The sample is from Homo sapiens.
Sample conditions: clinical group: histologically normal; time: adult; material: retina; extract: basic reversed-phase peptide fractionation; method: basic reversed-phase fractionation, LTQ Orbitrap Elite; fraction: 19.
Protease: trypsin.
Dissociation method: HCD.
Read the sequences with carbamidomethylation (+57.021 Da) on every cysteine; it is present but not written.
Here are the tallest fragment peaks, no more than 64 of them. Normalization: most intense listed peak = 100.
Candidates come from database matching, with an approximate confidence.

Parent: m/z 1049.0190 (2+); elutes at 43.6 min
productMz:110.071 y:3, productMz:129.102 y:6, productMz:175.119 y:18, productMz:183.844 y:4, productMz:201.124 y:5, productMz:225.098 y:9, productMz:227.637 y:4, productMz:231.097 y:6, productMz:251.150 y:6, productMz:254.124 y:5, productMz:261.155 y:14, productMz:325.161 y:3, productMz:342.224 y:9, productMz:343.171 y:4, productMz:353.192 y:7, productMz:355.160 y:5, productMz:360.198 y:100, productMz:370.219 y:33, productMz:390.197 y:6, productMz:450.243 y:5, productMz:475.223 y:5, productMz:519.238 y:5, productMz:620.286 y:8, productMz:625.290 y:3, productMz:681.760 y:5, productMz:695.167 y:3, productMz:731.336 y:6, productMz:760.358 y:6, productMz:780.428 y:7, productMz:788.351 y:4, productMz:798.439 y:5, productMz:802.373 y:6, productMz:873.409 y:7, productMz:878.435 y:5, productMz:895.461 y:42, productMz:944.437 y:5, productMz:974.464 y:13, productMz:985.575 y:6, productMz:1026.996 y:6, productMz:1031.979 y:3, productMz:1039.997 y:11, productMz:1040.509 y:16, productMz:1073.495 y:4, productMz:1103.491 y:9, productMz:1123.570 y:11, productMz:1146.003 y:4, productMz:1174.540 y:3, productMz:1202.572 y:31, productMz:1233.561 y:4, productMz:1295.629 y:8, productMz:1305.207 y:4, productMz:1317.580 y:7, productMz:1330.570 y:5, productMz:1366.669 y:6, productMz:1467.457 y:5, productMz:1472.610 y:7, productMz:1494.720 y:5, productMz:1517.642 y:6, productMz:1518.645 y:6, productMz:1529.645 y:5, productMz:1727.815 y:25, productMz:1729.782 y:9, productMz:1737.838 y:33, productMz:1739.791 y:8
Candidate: VGGRPIAEDVETAAGAQDGQR
Assignment confidence: very strong
Competing matches: none close
Elemental formula: C85H141N29O33
Calculated mass: 2096.0247 Da
Error: -0.6 ppm
Bonds covered: 11 of 20
Source protein: Formin-2 (FMN2, Q9NZ56)
Species: Homo sapiens
Order not fixed by the main ion series: V1-R4, P5-E8, G15-Q17, G19-Q20
Annotation:
productMz:110.071 y:3 label:unknown, productMz:129.102 y:6 label:a2, productMz:175.119 y:18 label:y1, productMz:183.844 y:4 label:unknown, productMz:201.124 y:5 label:unknown, productMz:225.098 y:9 label:unknown, productMz:227.637 y:4 label:unknown, productMz:231.097 y:6 label:internal ET, productMz:251.150 y:6 label:unknown, productMz:254.124 y:5 label:unknown, productMz:261.155 y:14 label:unknown, productMz:325.161 y:3 label:unknown, productMz:342.224 y:9 label:a4, productMz:343.171 y:4 label:y3-NH3, productMz:353.192 y:7 label:b4-NH3, productMz:355.160 y:5 label:unknown, productMz:360.198 y:100 label:y3, productMz:370.219 y:33 label:b4, productMz:390.197 y:6 label:unknown, productMz:450.243 y:5 label:b5-NH3, productMz:475.223 y:5 label:y4, productMz:519.238 y:5 label:unknown, productMz:620.286 y:8 label:unknown, productMz:625.290 y:3 label:unknown, productMz:681.760 y:5 label:unknown, productMz:695.167 y:3 label:unknown, productMz:731.336 y:6 label:y7, productMz:760.358 y:6 label:unknown, productMz:780.428 y:7 label:b8, productMz:788.351 y:4 label:unknown, productMz:798.439 y:5 label:unknown, productMz:802.373 y:6 label:y8, productMz:873.409 y:7 label:y9, productMz:878.435 y:5 label:b9-NH3, productMz:895.461 y:42 label:b9, productMz:944.437 y:5 label:unknown, productMz:974.464 y:13 label:y10, productMz:985.575 y:6 label:unknown, productMz:1026.996 y:6 label:unknown, productMz:1031.979 y:3 label:unknown, productMz:1039.997 y:11 label:parent-H2O^2, productMz:1040.509 y:16 label:parent-NH3^2, productMz:1073.495 y:4 label:unknown, productMz:1103.491 y:9 label:y11, productMz:1123.570 y:11 label:b11, productMz:1146.003 y:4 label:unknown, productMz:1174.540 y:3 label:unknown, productMz:1202.572 y:31 label:y12, productMz:1233.561 y:4 label:unknown, productMz:1295.629 y:8 label:unknown, productMz:1305.207 y:4 label:unknown, productMz:1317.580 y:7 label:y13, productMz:1330.570 y:5 label:unknown, productMz:1366.669 y:6 label:unknown, productMz:1467.457 y:5 label:unknown, productMz:1472.610 y:7 label:unknown, productMz:1494.720 y:5 label:unknown, productMz:1517.642 y:6 label:unknown, productMz:1518.645 y:6 label:unknown, productMz:1529.645 y:5 label:unknown, productMz:1727.815 y:25 label:y17, productMz:1729.782 y:9 label:unknown, productMz:1737.838 y:33 label:b18, productMz:1739.791 y:8 label:unknown